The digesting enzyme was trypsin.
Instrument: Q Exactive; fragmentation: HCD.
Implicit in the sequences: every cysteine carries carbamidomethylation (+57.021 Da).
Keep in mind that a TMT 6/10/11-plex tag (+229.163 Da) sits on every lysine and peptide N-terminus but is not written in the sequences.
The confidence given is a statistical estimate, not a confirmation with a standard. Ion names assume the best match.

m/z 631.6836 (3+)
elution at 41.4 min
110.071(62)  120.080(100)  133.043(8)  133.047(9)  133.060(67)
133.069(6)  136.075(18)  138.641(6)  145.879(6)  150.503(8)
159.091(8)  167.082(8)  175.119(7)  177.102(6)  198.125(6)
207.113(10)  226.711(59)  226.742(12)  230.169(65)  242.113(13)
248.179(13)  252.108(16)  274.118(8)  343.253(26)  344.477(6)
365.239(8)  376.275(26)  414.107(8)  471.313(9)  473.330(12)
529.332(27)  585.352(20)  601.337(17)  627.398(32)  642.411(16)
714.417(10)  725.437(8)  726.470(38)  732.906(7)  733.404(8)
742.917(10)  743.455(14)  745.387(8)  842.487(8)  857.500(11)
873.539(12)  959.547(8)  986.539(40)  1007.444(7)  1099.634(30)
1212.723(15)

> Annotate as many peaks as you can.
Imm-H: 110.07
y1: 133.06
Imm-W: 159.09
intact tag: 230.17
b1: 343.25
b2: 529.33
b3: 642.41
b4-H2O: 725.44
b4: 743.46
b5: 857.50
b6: 986.54
b7: 1099.63
b8: 1212.72

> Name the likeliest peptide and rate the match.
LWITNEIIHNPTVN
Probability correct: 99%
Close rivals: none in contention

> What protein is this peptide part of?
4-hydroxy-3-methylbut-2-enyl diphosphate reductase, chloroplastic (ISPH, Q94B35), residues 144 to 157; the same sequence is also encoded elsewhere (other genes: 2).

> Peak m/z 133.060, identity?
Peak at m/z 133.060, assigned y1: the last residue (N), charge 1+.

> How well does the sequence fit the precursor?
The theoretical value, m/z 631.6859, yields a relative error of -3.6 ppm.

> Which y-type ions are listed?
y1.